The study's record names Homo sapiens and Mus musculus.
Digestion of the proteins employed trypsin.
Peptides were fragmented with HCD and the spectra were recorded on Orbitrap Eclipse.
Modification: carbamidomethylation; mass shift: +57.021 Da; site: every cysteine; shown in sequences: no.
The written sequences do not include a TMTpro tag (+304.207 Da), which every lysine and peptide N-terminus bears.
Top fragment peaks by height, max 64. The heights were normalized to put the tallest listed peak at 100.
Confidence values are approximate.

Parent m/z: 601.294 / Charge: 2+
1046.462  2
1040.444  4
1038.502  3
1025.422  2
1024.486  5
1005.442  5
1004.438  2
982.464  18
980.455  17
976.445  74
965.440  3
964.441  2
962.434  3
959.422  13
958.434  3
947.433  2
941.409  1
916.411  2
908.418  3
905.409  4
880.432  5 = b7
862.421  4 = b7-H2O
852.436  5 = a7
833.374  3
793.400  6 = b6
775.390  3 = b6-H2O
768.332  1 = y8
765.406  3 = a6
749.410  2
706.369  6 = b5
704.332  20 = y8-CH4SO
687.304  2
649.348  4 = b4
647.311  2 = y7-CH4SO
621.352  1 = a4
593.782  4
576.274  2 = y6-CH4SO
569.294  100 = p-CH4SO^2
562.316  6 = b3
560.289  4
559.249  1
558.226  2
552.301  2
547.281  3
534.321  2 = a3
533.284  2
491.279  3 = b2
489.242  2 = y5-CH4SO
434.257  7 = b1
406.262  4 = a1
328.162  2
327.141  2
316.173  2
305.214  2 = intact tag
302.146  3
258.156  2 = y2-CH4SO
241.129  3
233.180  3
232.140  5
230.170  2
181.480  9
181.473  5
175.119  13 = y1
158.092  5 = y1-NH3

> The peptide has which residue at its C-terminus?
Residue: arginine (R).

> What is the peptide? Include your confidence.
  EGASGSSM[Oxidation]R: 99%

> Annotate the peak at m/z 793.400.
Peak m/z 793.400 -> b6: the first 6 residues (EGASGS), charge 1+.

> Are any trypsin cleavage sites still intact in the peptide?
Zero.

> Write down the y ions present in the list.
y1 and y8.

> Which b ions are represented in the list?
b1, b2, b3, b4, b5, b6 and b7.